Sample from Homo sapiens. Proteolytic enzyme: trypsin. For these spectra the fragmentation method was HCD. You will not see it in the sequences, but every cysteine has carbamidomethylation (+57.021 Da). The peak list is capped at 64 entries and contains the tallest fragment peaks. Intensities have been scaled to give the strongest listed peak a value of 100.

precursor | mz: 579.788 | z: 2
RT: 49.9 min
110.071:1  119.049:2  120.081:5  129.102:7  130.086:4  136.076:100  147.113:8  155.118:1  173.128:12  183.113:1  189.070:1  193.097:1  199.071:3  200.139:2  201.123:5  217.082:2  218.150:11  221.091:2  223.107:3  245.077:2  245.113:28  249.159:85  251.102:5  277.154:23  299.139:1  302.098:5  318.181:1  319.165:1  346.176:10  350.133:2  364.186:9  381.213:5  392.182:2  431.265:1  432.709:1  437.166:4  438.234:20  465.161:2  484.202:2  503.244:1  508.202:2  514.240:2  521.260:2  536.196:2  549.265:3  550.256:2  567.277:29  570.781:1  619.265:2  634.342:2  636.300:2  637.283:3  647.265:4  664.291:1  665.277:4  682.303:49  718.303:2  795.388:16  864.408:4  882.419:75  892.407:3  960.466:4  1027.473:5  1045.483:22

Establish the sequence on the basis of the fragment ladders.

For the precursor at m/z 579.788 in charge state 2+, the neutral mass is 1157.561 Da.

Starting from water plus a proton (19.018), the y series reads from the C-terminus:
y1 147.113: +128.095 = K
y2 218.150: +71.037 = A
y3 381.213: +163.063 = Y
y4 438.234: +57.021 = G
y5 567.277: +129.043 = E
y6 682.303: +115.026 = possibly D
y7 795.388: +113.085 = L/I
y8 882.419: +87.031 = S
y9 1045.483: +163.064 = Y
Subtracting the last y ion from MH+: 113.09 = L/I

b series read N-terminus first; origin at a proton (1.007):
b2 277.154: +276.147 = a gap consistent with L/I + Y
b3 364.186: +87.032 = S

Partial sequence: LYSL[gap 115.026]EGYAK. L = Leu or Ile.

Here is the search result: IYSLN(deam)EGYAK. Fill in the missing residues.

N(deam) weighs 115.027, for the gap of 115.026.
Whole peptide: calculated 1157.560 Da, measured 1157.561.

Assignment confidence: firm, 99%
Assignments: y1-H2O = 129.102, y1-NH3 = 130.086, imm(Y) = 136.076, y1 = 147.113, int GY-CO = 193.097, y2-H2O = 200.139, y2-NH3 = 201.123, int N(deam)E-CO = 217.082, y2 = 218.150, int GY = 221.091, int YS-CO = 223.107, int N(deam)E = 245.077, a2 = 249.159, int YS = 251.102, b2 = 277.154, int N(deam)EG = 302.098, b3-H2O = 346.176, int EGY = 350.133, b3 = 364.186, y3 = 381.213, y8-H2O²⁺ = 432.709, y4 = 438.234, int N(deam)EGY = 465.161, y9-H2O²⁺ = 514.240, y5-H2O = 549.265, y5 = 567.277, parent-H2O²⁺ = 570.781, y6-H2O = 664.291, y6-NH3 = 665.277, y6 = 682.303, y7 = 795.388, y8-H2O = 864.408, y8 = 882.419, y9-H2O = 1027.473, y9 = 1045.483